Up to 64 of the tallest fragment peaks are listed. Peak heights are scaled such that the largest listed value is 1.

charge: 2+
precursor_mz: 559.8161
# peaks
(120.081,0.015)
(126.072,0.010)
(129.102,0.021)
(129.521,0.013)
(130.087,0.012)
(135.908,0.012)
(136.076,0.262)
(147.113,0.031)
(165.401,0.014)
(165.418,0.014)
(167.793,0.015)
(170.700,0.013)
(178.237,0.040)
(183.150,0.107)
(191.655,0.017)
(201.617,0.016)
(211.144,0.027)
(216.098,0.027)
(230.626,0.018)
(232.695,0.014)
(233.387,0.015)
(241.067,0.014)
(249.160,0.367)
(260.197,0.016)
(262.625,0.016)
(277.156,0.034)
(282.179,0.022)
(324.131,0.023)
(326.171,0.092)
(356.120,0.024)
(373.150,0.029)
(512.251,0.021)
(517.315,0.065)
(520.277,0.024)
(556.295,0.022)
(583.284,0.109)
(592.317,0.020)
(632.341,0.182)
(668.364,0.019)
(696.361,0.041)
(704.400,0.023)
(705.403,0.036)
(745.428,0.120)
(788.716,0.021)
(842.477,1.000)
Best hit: YIPIDWALK (low, 50%); else YLPIDWALK (low, 50%)
Mass alone cannot separate the I and L versions.
Measured neutral mass: 1117.618 Da
Peak annotations for the leading candidate: 842.477 y7; 249.160 a2; 136.076 Imm-Y; 632.341 y5; 745.428 y6; 183.150 IP-CO internal; 326.171 PID internal; 517.315 y4; 277.156 b2; 147.113 y1; 373.150 DWA internal; 211.144 IP internal; 129.102 y1-H2O; 512.251 PIDW internal; 260.197 y2; 130.087 y1-NH3

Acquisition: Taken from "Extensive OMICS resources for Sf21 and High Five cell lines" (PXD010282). Species in the dataset: Spodoptera frugiperda and Trichoplusia ni. Recorded for this sample: strain: High Five; material: cells; extract: tryptic peptides, high pH reversed-phase prefractionated; method: MaxQuant Andromeda peak list, HCD FTMS. Enzyme used for proteolysis: trypsin. Where isotope peaks gave a fragment's charge, it was converted to its singly charged m/z.